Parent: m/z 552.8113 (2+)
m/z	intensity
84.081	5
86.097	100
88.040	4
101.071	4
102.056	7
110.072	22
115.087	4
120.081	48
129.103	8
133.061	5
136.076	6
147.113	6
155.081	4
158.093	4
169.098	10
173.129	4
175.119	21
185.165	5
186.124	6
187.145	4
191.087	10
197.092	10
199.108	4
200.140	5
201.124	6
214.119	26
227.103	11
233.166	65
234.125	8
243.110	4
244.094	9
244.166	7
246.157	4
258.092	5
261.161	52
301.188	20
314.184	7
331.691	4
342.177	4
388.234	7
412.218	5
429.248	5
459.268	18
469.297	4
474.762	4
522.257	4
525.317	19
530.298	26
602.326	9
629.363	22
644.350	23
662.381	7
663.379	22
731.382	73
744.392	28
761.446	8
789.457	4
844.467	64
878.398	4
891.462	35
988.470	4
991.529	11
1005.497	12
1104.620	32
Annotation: y1 175.119 | y2 246.157 | y4 388.234 | y5 459.268 | y7 644.350 | y8 731.382 | y9 844.467 | y10 991.529 | b2 261.161 | y1-17 158.093 | a2 233.166 | p 1104.620 | internal IS-28 173.129 | internal IS 201.124 | internal AAA 214.119 | imm L/I 86.097 | imm F 120.081
Call: IFISNAAAAAR, 99%
Monoisotopic mass: 1103.6087 Da
Error: -0.6 ppm
Matched intensity: 56%
Bonds covered: 8 of 10
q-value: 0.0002
Protein's organism: Streptomyces rimosus

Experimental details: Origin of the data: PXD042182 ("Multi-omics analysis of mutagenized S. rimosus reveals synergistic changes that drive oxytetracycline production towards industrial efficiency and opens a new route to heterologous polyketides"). The sample is from Streptomyces rimosus subsp. rimosus. The sample: material: cells. enzyme=trypsin. Data were collected on Q Exactive HF. Fragment peaks have been charge-reduced to 1+ wherever their charge could be determined.